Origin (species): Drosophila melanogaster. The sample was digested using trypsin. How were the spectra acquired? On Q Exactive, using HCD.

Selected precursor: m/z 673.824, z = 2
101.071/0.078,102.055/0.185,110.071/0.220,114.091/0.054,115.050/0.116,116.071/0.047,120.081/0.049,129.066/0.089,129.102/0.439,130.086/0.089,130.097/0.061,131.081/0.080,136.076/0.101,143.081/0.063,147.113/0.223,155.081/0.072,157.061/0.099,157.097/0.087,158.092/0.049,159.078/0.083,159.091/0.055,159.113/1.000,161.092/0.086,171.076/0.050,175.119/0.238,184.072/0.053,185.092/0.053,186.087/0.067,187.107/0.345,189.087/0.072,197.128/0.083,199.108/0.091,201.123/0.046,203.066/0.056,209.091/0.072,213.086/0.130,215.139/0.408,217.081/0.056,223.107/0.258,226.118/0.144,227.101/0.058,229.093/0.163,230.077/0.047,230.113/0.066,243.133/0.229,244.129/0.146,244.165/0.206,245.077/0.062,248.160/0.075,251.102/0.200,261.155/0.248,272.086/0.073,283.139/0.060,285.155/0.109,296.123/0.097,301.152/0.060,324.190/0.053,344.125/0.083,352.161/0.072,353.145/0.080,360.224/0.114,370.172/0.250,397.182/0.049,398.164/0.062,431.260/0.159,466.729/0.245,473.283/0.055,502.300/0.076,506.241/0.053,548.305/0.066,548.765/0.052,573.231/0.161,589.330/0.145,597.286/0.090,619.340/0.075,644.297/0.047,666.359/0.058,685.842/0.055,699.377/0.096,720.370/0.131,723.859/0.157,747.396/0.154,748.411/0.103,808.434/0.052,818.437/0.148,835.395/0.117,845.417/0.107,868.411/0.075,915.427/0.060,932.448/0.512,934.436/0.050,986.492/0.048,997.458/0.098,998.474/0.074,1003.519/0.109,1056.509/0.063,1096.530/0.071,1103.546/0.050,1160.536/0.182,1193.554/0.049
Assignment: SVGGNPDMSAAVNK [0.99]
Chemical formula: C54H91N17O21S; Intensity explained: 43%; Bond coverage: 12 of 13; Organism: Drosophila melanogaster; Observed mass: 1345.633 Da
Peaks accounted for:
129.102: y(1)-H2O+
130.086: y(1)-NH3+
147.113: y(1)+
159.113: a(2)+
187.107: b(2)+
226.118: b(3)-H2O+
229.093: int(GGN)
230.113: int(SAA)
244.129: b(3)+
261.155: y(2)+
283.139: b(4)-H2O+
285.155: int(AVN)
301.152: b(4)+
344.125: int(PDM)
360.224: y(3)+
397.182: b(5)-H2O+
398.164: b(5)-NH3+
431.260: y(4)+
466.729: y(9)++
502.300: y(5)+
573.231: int(PDMSAA)
589.330: y(6)+
720.370: y(7)+
835.395: y(8)+
915.427: y(9)-NH3+
932.448: y(9)+
1160.536: y(12)+